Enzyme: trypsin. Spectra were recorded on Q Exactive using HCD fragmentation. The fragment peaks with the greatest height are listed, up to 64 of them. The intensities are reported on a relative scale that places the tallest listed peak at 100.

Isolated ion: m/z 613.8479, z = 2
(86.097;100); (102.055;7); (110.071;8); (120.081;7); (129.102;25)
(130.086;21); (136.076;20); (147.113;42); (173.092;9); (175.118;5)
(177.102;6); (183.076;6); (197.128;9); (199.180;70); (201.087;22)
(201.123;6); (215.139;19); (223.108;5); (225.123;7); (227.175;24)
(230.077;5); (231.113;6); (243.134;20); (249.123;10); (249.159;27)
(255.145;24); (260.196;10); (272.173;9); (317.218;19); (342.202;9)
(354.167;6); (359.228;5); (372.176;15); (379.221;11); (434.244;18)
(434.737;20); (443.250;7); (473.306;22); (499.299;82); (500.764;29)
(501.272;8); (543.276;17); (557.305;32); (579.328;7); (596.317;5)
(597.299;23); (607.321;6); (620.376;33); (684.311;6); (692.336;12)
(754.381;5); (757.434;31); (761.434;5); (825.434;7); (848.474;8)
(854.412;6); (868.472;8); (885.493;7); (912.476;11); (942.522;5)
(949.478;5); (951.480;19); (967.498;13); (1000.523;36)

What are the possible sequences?
1. LLDQHFGVGLK, probability 99%

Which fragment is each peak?
86.097 -> imm(L/I) | 199.180 -> a2+ | 147.113 -> y1+ | 1000.523 -> y9+ | 620.376 -> y6+ | 557.305 -> y10++ | 757.434 -> y7+ | 500.764 -> y9++ | 129.102 -> y1-H2O+ | 227.175 -> b2+ | 473.306 -> y5+ | 130.086 -> y1-NH3+ | 434.737 -> y8-NH3++ | 317.218 -> y3+ | 967.498 -> b9+ | 379.221 -> y7++ | 260.196 -> y2+ | 342.202 -> b3+ | 868.472 -> y8-NH3+ | 110.071 -> imm(H) | 443.250 -> y8++ | 885.493 -> y8+ | 579.328 -> a5+ | 120.081 -> imm(F) | 607.321 -> b5+ | 754.381 -> b6+

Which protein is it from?
SHSP domain-containing protein (PSYICH_LOCUS8704, A0A9P0GCU5), residues 23 to 33.

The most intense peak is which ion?
m/z 86.097, ion imm(L/I), the immonium ion of leucine or isoleucine.

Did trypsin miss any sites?
No missed sites.

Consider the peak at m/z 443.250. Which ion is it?
At m/z 443.250 the ion is y8++, which denotes the last 8 residues (QHFGVGLK), charge 2+.